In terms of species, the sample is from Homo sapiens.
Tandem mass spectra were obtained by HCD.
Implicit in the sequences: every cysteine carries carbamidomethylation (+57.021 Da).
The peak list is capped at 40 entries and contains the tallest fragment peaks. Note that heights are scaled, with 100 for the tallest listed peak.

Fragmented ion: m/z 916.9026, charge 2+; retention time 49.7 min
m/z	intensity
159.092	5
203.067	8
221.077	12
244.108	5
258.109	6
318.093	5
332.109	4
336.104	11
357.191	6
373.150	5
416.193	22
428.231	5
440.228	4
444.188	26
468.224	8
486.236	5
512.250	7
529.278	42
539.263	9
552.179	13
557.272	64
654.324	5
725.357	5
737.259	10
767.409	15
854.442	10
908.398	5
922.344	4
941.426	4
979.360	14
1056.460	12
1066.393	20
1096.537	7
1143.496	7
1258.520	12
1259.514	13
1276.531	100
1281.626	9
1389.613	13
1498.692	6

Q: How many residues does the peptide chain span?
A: The peptide has 18 residues.

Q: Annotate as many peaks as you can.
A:
* 159.092 = imm. W
* 203.067 = y2-18
* 221.077 = y2
* 244.108 = GW internal
* 258.109 = b3
* 318.093 = y3-18
* 332.109 = SED internal
* 336.104 = y3
* 357.191 = GWL internal
* 373.150 = EGW internal
* 416.193 = a4
* 444.188 = b4
* 486.236 = EGWL internal
* 529.278 = a5
* 539.263 = b5-18
* 552.179 = y5
* 557.272 = b5
* 654.324 = b6
* 737.259 = y7
* 767.409 = b7
* 854.442 = b8
* 922.344 = y9
* 979.360 = y10
* 1066.393 = y11
* 1096.537 = b11
* 1258.520 = y13-18
* 1259.514 = y13-17
* 1276.531 = y13
* 1281.626 = b13
* 1389.613 = y14

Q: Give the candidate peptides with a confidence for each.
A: AEGWLPLSGGQGQSEDSD, probability 0.99